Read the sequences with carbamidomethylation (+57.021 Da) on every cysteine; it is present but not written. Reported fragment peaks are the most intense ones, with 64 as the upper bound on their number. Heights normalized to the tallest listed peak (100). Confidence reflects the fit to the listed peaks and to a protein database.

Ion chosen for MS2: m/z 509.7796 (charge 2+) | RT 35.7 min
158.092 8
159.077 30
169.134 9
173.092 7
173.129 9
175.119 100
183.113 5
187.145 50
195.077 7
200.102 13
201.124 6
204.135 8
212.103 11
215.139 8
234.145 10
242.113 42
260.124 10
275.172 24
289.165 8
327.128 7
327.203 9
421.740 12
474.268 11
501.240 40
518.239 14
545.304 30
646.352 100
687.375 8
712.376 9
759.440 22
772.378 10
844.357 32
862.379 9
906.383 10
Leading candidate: SATITAAQAGK - 99%
Elemental formula: C42H75N13O16
Monoisotopic mass: 1017.5455 Da
Bonds covered: 7 of 10
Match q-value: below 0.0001
Organism: Ruegeria pomeroyi
Observed mass: 1017.545 Da
Residues whose order the peaks leave open: S1-A2, A7-Q8, G10-K11
Labelled peaks:
- 646.35: y7
- 187.15: internal-TI-CO
- 242.11: b3-H2O
- 159.08: b2
- 545.30: y6
- 275.17: y3
- 759.44: y8
- 200.10: internal-AQ
- 421.74: y9-H2O(2+)
- 474.27: y5
- 260.12: b3
- 204.14: y2
- 215.14: internal-TI
- 173.09: internal-AT

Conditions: The study's record names Alteromonas macleodii and Ruegeria pomeroyi DSS-3. Recorded for this sample: strain: DSS-3; material: cells; medium: acetate. The enzyme used for digestion was trypsin. Instrument | Orbitrap Fusion.